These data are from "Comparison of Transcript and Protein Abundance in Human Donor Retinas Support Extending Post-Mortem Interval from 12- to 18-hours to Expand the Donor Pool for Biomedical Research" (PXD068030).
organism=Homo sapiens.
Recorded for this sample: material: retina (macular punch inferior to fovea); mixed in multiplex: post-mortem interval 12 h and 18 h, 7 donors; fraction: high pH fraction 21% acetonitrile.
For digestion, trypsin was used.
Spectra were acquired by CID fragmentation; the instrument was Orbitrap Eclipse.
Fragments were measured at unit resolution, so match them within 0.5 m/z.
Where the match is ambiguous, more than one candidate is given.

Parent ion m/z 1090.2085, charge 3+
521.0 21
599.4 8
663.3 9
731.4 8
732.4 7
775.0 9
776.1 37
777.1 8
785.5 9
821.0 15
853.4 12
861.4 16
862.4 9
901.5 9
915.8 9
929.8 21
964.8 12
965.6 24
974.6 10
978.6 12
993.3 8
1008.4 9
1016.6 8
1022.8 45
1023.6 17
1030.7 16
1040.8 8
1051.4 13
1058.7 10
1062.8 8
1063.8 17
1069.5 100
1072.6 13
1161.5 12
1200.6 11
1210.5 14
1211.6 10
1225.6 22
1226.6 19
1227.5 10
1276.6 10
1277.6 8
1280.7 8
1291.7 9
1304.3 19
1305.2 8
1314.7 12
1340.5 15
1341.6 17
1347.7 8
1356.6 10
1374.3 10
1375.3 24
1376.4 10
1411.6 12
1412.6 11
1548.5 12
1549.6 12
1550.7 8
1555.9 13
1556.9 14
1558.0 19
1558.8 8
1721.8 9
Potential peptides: {"(+304.21)-VEQAEFSDLNLVAHAN(+0.98)GGFSVDM(+15.99)EVLR": "very likely"}
Modifications: a TMTpro tag on the N-terminus, deamidation on N16 and oxidation on M23 | Chemical formula: C136[13C]7H223N35[15N]2O48S | Precursor error: -0.2 ppm | Cleavages seen: 10 of 26 | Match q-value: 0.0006 | Neutral mass: 3267.604 Da | Stretches of unproven order: V1-A4, S7-D8, L9-L11, V12-A13, G17-D22, M23-R27
Fragment ions: 663.3 y(5), 732.4 b(4), 775.0 y(14)++, 776.1 b(11)++, 861.4 b(5), 862.4 b(5) isotope, 929.8 b(14)++, 1008.4 b(6), 1022.8 b(16)++, 1210.5 b(8), 1211.6 b(8) isotope, 1225.6 y(11), 1226.6 y(11) isotope, 1340.5 y(12), 1411.6 y(13), 1412.6 y(13) isotope